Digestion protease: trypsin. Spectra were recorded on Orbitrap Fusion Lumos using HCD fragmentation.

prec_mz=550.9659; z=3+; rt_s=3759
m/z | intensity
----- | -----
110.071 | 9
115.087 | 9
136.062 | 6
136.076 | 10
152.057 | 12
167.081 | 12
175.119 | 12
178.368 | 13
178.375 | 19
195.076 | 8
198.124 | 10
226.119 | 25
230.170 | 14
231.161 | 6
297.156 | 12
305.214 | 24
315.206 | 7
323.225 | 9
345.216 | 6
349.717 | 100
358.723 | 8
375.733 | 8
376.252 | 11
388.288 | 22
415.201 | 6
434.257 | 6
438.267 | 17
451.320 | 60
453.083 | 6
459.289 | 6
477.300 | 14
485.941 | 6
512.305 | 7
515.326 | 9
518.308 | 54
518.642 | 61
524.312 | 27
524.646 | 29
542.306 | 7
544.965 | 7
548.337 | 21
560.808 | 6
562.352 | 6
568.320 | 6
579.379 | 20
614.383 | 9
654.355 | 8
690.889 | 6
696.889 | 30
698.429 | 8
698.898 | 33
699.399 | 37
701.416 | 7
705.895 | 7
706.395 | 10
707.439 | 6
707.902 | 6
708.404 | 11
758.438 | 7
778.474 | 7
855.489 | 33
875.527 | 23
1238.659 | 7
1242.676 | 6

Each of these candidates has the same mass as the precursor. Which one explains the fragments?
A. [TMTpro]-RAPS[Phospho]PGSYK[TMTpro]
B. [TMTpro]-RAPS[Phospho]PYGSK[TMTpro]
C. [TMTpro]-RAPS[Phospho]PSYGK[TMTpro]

A, [TMTpro]-RAPS[Phospho]PGSYK[TMTpro]. Matching b and y ions: 7 for A, 5 for B and 5 for C.

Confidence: very high
Matched peaks: 136.076: Y immonium, 231.161: b1^2+, 305.214: whole tag, 315.206: b3^2+, 349.717: b4-98^2+, 451.320: y1, 515.326: b2-17, 518.308: prec-98^3+, 518.642: prec-98^3+ isotope, 544.965: prec-18^3+, 614.383: y2, 698.429: b4-98, 701.416: y3, 758.438: y4, 855.489: y5